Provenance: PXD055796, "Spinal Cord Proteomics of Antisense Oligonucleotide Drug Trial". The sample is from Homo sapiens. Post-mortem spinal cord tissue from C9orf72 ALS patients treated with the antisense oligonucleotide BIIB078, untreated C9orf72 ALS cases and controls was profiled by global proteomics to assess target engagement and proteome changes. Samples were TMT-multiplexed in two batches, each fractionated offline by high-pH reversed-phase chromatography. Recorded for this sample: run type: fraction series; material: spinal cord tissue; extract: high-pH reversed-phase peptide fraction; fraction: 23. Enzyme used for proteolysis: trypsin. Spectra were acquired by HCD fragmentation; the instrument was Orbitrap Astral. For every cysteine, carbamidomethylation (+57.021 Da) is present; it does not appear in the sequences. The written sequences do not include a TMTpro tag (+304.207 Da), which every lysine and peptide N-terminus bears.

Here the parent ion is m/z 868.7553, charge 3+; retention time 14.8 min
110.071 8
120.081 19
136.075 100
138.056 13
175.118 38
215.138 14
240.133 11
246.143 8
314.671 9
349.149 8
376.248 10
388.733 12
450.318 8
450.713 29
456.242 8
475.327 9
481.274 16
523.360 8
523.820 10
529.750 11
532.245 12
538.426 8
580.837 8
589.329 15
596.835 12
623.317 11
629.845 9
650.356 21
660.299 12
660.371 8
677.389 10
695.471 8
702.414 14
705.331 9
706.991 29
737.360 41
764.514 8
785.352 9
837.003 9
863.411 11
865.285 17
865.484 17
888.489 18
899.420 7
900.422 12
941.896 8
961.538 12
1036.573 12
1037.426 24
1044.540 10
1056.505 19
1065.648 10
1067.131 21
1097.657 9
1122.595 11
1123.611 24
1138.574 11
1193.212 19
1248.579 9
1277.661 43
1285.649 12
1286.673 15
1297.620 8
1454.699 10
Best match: GTCNYYANAYSFWLATIER
Probability correct: 99%
PTMs: only the fixed ones
Molecular formula: C113[13C]7H171N27[15N]2O34S
Theoretical neutral mass: 2603.2439 Da
Precursor error: +0.0 ppm
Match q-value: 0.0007
Protein: Collagen alpha-1(IV) chain (COL4A1, P02462)
Position in protein: 1620-1638
Organism: Homo sapiens
Order taken from the database: G1-C3, Y6-N8, S11-F12, A15-E18
Peaks accounted for:
  175.12 y1
  589.33 y5
  702.41 y6
  888.49 y7
  1122.60 y9
  1285.65 y10
  623.32 b3
  737.36 b4
  900.42 b5
  1248.58 b8
  349.15 internal YAN
  120.08 immonium F
  136.08 immonium Y